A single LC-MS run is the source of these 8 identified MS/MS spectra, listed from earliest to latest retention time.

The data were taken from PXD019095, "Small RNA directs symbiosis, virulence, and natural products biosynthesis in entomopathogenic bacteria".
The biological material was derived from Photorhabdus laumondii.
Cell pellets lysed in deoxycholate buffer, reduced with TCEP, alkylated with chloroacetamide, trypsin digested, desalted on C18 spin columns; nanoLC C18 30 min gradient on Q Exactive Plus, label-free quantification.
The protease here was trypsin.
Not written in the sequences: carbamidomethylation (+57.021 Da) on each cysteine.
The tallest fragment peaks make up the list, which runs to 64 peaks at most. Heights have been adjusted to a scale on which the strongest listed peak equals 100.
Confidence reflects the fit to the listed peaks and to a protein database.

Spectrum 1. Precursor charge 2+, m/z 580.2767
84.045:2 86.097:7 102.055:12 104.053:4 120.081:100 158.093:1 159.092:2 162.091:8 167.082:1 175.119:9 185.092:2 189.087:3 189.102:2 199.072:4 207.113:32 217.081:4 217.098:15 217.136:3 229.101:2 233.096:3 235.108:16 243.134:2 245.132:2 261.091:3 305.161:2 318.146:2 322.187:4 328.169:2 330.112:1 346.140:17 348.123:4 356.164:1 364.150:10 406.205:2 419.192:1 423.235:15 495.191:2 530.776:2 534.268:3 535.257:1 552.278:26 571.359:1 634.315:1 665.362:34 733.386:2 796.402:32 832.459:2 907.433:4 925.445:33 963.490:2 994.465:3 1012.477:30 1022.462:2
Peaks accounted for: y1 +R = 175.12; y2 +F = 322.19; y3 +T = 423.24; y4 +E = 552.28; y5 +L = 665.36; y6 +M = 796.40; y7 +E = 925.45; y8 +S = 1012.48; b2 +FS = 235.11; b3 +E = 364.15; b4 +M = 495.19; y1-17 = 158.09; y2-17 = 305.16; y3-17 = 406.21; y4-18 = 534.27; y7-18 = 907.43; y8-18 = 994.47; b2-18 = 217.10; b3-18 = 346.14; a2 = 207.11; internal-SE-28 = 189.09; internal-SE-18 = 199.07; internal-SE = 217.08; internal-ML-28 = 217.14; internal-EM-28 = 233.10; internal-LE = 243.13; internal-ML = 245.13; internal-EM = 261.09; internal-SEM-18 = 330.11; internal-SEM = 348.12; imm. E-18 = 84.05; imm. L/I = 86.10; imm. E = 102.06; imm. M = 104.05; imm. F = 120.08
Proposed sequence: FSEMLETFR
Conf.: very strong, 99%
Chemical formula: C52H78N12O16S; Source protein: Aminotransferase (GPY51_22865, A0A6L9JV36); Location: 160-168; Species: Photorhabdus laumondii

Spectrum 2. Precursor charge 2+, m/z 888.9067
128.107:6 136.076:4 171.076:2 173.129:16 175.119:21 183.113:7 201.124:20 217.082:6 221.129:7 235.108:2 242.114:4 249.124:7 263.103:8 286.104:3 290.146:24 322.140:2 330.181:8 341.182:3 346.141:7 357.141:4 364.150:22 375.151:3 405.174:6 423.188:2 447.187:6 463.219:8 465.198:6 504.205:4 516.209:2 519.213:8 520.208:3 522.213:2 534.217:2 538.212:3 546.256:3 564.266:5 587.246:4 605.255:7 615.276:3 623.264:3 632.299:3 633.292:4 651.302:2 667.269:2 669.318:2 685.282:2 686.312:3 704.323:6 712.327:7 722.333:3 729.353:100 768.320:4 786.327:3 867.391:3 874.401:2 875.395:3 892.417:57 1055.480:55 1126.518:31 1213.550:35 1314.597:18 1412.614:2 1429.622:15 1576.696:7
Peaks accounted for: y1 +R = 175.12; y2 +D = 290.15; y3 +D = 405.17; y4 +N = 519.21; y5 +I = 632.30; y6 +P = 729.35; y7 +Y = 892.42; y8 +Y = 1055.48; y9 +A = 1126.52; y10 +S = 1213.55; y11 +T = 1314.60; y12 +D = 1429.62; y13 +F = 1576.70; b2 +VT = 201.12; b4 +FD = 463.22; b5 +T = 564.27; b6 +S = 651.30; b7 +A = 722.33; y5-17 = 615.28; y6-17 = 712.33; y7-18 = 874.40; y7-17 = 875.40; b2-18 = 183.11; b3-18 = 330.18; b5-18 = 546.26; b6-18 = 633.29; b7-18 = 704.32; b8-18 = 867.39; a2 = 173.13; internal-DT = 217.08; internal-TF-28 = 221.13; internal-AY = 235.11; internal-TF = 249.12; internal-FD = 263.10; internal-SAY = 322.14; internal-TFD-18 = 346.14; internal-TFD = 364.15; internal-DTSA = 375.15; internal-TSAY = 423.19; internal-TFDT = 465.20; imm. Y = 136.08; y4 isotope = 520.21
Proposed sequence: VTFDTSAYYPINDDR
Conf.: very strong, 99%
Chemical formula: C79H113N19O28; Source protein: Outer membrane protein assembly factor BamA (bamA, Q7N8N9); Location: 610-624; Species: Photorhabdus laumondii

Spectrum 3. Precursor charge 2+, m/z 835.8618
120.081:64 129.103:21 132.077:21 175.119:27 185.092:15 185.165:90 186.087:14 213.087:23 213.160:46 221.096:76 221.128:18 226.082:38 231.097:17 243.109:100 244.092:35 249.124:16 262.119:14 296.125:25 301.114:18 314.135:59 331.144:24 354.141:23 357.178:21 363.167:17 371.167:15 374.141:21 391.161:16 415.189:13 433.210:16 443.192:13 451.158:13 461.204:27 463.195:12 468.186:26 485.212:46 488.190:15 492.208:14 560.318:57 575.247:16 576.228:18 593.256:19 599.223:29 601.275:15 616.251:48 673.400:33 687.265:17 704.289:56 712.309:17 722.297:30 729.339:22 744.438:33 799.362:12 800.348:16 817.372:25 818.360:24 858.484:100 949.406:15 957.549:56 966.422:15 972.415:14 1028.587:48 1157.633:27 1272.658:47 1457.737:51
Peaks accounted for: y2 +MA = 221.10; y4 +NQ = 463.20; b2 +ET = 231.10; b5 +TFN = 593.26; b6 +E = 722.30; b8 +LM = 966.42; y3-18 = 331.14; b2-18 = 213.09; b3-18 = 314.14; b4-18 = 461.20; b5-18 = 575.25; b5-17 = 576.23; b6-18 = 704.29; b7-18 = 817.37; b7-17 = 818.36; internal-NEL = 357.18; internal-TFN = 363.17; internal-QNQ = 371.17; internal-FNE = 391.16; internal-NQNQ = 485.21; internal-MNQN = 488.19; internal-TFNE = 492.21; imm. F = 120.08
Proposed sequence: ETTFNELMNQNQMA
Conf.: strong, 90%
Chemical formula: C68H107N19O26S2; Source protein: Trigger factor (tig, Q7N0L2); Location: 421-434; Species: Photorhabdus laumondii
Further peaks fit a co-eluting peptide: VIGQDEAVNAISNAIR/2 at m/z 835.45, with y1 = 175.12; b2 = 213.16; y5 = 560.32; y6 = 673.40; y7 = 744.44; y8 = 858.48; y9 = 957.55; y10 = 1028.59; y11 = 1157.63; y12 = 1272.66; y14 = 1457.74

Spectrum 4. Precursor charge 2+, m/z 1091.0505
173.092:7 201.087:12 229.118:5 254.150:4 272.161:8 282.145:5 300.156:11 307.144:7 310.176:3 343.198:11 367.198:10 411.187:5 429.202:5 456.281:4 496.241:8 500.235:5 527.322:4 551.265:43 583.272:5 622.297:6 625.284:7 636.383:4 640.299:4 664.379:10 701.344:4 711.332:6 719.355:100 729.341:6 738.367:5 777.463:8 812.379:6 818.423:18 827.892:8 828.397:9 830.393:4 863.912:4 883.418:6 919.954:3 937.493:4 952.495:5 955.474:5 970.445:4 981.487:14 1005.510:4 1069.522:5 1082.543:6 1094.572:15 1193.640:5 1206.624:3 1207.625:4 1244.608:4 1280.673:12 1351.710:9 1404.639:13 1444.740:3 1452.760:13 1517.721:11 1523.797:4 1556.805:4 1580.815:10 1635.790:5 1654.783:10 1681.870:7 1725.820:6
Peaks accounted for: y2 +YK = 310.18; y3 +G = 367.20; y4 +E = 496.24; y5 +E = 625.28; y6 +L = 738.37; y8 +TL = 952.50; y10 +YE = 1244.61; y11 +C = 1404.64; y12 +L = 1517.72; y13 +H = 1654.78; y13^2+ = 827.89; y14 +A = 1725.82; y15^2+ +L = 919.95; y16^2+ +A = 955.47; b2 +TA = 173.09; b3 +V = 272.16; b4 +A = 343.20; b5 +L = 456.28; b6 +A = 527.32; b7 +H = 664.38; b8 +L = 777.46; b9 +C = 937.49; b14 = 1556.81; b3-18 = 254.15; a7 = 636.38; precursor-17^2+ = 1082.54; internal-HLC = 411.19; y13^2+ isotope = 828.40
Proposed sequence: TAVALAHLCYETLLEEGYK
Conf.: very strong, 99%
Chemical formula: C98H153N23O31S; Source protein: Glycerol dehydrogenase (GPY51_23010, A0A6L9JRX2); Location: 198-216; Species: Photorhabdus laumondii
Further peaks fit a co-eluting peptide: EAVEATGATASVIYVPAPFCK/2 at m/z 1091.05, with b2 = 201.09; b3 = 300.16; y2 = 307.14; b4 = 429.20; b5 = 500.24; y4 = 551.27; y5 = 622.30; y6 = 719.36; b8 = 729.34; y7 = 818.42; b9 = 830.39; y8 = 981.49; y9 = 1094.57; y10 = 1193.64; y11 = 1280.67; y12 = 1351.71; y13 = 1452.76; y14 = 1523.80; y15 = 1580.82; y16 = 1681.87

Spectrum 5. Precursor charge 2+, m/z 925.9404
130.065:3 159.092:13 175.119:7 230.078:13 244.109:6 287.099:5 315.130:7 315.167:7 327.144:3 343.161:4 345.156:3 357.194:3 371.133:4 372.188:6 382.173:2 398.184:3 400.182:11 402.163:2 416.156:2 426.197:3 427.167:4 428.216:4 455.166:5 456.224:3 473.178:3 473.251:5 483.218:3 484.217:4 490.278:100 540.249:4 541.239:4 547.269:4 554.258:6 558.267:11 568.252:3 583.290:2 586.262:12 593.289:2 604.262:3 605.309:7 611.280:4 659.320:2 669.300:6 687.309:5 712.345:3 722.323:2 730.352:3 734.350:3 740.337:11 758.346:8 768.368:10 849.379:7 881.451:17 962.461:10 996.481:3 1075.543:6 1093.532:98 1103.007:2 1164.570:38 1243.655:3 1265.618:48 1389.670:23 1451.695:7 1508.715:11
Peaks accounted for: y1 +R = 175.12; y4 +PAF = 490.28; y5 +D = 605.31; y6 +Y = 768.37; y7 +I = 881.45; y8 +D = 996.48; y9 +P = 1093.53; y9^2+ = 547.27; y10 +A = 1164.57; y11 +T = 1265.62; y12 +W = 1451.70; y13 +G = 1508.72; b3 +GGD = 230.08; b4 +L = 343.16; b5 +G = 400.18; b6 +W = 586.26; b7 +T = 687.31; b8 +A = 758.35; y4-17 = 473.25; b5-18 = 382.17; b6-18 = 568.25; b7-18 = 669.30; b8-18 = 740.34; a4 = 315.17; a5 = 372.19; a6 = 558.27; a7 = 659.32; a8 = 730.35; internal-GW = 244.11; internal-GWT-18 = 327.14; internal-GWT = 345.16; internal-LGW = 357.19; internal-WTAP = 456.22; internal-PDIYD = 604.26; imm. W = 159.09
Proposed sequence: GGDLGWTAPDIYDPAFR
Conf.: very strong, 99%
Chemical formula: C85H119N21O26; Source protein: Chaperone SurA (surA, Q7N8V5); Location: 338-354; Species: Photorhabdus laumondii

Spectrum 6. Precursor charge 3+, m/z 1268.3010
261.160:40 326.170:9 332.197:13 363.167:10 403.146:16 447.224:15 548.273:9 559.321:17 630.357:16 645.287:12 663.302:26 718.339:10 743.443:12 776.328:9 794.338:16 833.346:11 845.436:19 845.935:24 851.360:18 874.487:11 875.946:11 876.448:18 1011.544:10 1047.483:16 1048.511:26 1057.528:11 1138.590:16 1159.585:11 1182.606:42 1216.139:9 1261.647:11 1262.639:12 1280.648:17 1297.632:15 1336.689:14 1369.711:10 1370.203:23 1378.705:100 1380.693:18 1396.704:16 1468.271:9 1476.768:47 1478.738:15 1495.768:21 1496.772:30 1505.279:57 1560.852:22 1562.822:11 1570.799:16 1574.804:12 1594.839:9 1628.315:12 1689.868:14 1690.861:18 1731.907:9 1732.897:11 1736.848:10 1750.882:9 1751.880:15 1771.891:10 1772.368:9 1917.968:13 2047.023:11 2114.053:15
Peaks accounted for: y5 = 559.32; y6 +A = 630.36; y7 +L = 743.44; y8 +M = 874.49; y9 +H = 1011.54; y11 +GN = 1182.61; y12 +D = 1297.63; y13 +V = 1396.70; y14 +V = 1495.77; y15 +V = 1594.84; y16 +H = 1731.91; y18 +GE = 1917.97; y19 +E = 2047.02; y22^2+ +TAV = 1159.59; y24^2+ +EI = 1280.65; y26^2+ +PV = 1378.71; y28^2+ +PV = 1476.77; y29^2+ +G = 1505.28; y30^2+ +M = 1570.80; y31^2+ +D = 1628.32; b2 +FL = 261.16; b3 +A = 332.20; b4 +D = 447.22; b5 +T = 548.27; b6 +D = 663.30; b7 +M = 794.34; b8 +G = 851.36; b10 +PV = 1047.48; b34^2+ = 1772.37; y14-17 = 1478.74; y26-18^2+ = 1369.71; y26-17^2+ = 1370.20; y29-17^2+ = 1496.77; b6-18 = 645.29; b7-18 = 776.33; b8-18 = 833.35; internal-PVE = 326.17; internal-ADTD = 403.15; y16 isotope = 1732.90
Proposed sequence: FLADTDMGPVPVEITAVEGEHVVVDGNHMLAGQNLK
Conf.: very strong, 99%
Chemical formula: C166H264N44O54S2; Source protein: Peptidyl-prolyl cis-trans isomerase (GPY51_12355, A0A6L9JK86); Location: 96-131; Species: Photorhabdus laumondii

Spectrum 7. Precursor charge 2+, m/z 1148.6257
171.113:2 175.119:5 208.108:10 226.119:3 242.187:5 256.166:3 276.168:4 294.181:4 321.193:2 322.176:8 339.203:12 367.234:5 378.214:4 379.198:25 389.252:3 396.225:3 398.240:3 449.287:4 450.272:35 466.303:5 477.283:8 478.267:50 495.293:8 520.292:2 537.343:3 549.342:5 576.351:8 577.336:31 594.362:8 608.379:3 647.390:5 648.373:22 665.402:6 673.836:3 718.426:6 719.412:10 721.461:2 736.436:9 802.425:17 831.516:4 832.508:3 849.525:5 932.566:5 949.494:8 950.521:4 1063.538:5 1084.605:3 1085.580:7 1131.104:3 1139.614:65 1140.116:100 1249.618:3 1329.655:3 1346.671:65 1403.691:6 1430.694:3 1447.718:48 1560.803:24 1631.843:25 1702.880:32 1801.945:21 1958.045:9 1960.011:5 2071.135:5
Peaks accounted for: y1 +R = 175.12; y2 +T = 276.17; y3 +I = 389.25; y4 +M = 520.29; y7 +PNA = 802.43; y8 +F = 949.49; y9 +N = 1063.54; y10 +W = 1249.62; y11 +P = 1346.67; y11^2+ = 673.84; y12 +T = 1447.72; y13 +I = 1560.80; y14 +A = 1631.84; y15 +A = 1702.88; y16 +V = 1801.95; y18 +GV = 1958.05; y19 +I = 2071.14; b2 +QP = 226.12; b3 +I = 339.20; b4 +G = 396.23; b5 +V = 495.29; b6 +V = 594.36; b7 +A = 665.40; b8 +A = 736.44; b9 +I = 849.53; y11-17 = 1329.66; y12-17 = 1430.69; b2-18 = 208.11; b3-18 = 321.19; b3-17 = 322.18; b4-18 = 378.21; b4-17 = 379.20; b5-18 = 477.28; b5-17 = 478.27; b6-18 = 576.35; b6-17 = 577.34; b7-18 = 647.39; b7-17 = 648.37; b8-18 = 718.43; b8-17 = 719.41; b9-18 = 831.52; b10-18 = 932.57; precursor-18^2+ = 1139.61; precursor-17^2+ = 1140.12; internal-IG = 171.11; internal-GVV = 256.17; internal-PIGV = 367.23; internal-PIGVV = 466.30; internal-PIGVVA = 537.34; b9-18 isotope = 832.51
Proposed sequence: QPIGVVAAITPWNFPNAMITR
Conf.: strong, 90%
Chemical formula: C106H166N28O27S; Source protein: Succinate-semialdehyde dehydrogenase (GPY51_03460, A0A6L9JMJ0); Location: 146-166; Species: Photorhabdus laumondii

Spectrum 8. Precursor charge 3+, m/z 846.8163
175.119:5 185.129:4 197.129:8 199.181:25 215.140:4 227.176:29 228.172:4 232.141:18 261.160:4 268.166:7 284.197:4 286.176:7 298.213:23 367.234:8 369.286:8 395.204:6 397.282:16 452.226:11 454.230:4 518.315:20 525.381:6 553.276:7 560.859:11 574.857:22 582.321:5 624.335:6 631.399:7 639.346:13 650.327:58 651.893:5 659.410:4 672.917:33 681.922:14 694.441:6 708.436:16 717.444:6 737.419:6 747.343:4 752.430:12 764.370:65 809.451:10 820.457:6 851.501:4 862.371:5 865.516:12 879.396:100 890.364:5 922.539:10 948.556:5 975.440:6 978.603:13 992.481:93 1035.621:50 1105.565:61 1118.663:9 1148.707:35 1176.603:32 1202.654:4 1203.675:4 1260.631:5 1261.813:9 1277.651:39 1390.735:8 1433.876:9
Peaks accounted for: y1 +R = 175.12; y2 +G = 232.14; y3 +Y = 395.20; y4 +G = 452.23; y5 +T = 553.28; y6 +P = 650.33; y7 +N = 764.37; y8 +D = 879.40; y9 +L = 992.48; y10 +I = 1105.57; y11 +A = 1176.60; y12 +T = 1277.65; y13 +L = 1390.74; b2 +LL = 227.18; b3 +A = 298.21; b4 +V = 397.28; b5 +K = 525.38; b9 = 865.52; b10 +I = 978.60; b11 +G = 1035.62; b11^2+ = 518.32; b12 +L = 1148.71; b12^2+ = 574.86; b13^2+ +L = 631.40; b14^2+ +T = 681.92; b15 +A = 1433.88; b15^2+ = 717.44; y7-17 = 747.34; y8-17 = 862.37; y12-17 = 1260.63; b7-18^2+ = 367.23; b14-18^2+ = 672.92; b15-18^2+ = 708.44; a2 = 199.18; a4 = 369.29; internal-LA = 185.13; internal-LT-18 = 197.13; internal-LT = 215.14; internal-VK = 228.17; internal-LTA-18 = 268.17; internal-LAV = 284.20; internal-LTA = 286.18; internal-PEGGI = 454.23
Proposed sequence: LLAVKPEGGIGLLTAILDNPTGYGR
Conf.: very strong, 99%
Chemical formula: C115H192N30O34; Source protein: Bifunctional protein GlmU (glmU, Q7NA96); Location: 117-141; Species: Photorhabdus laumondii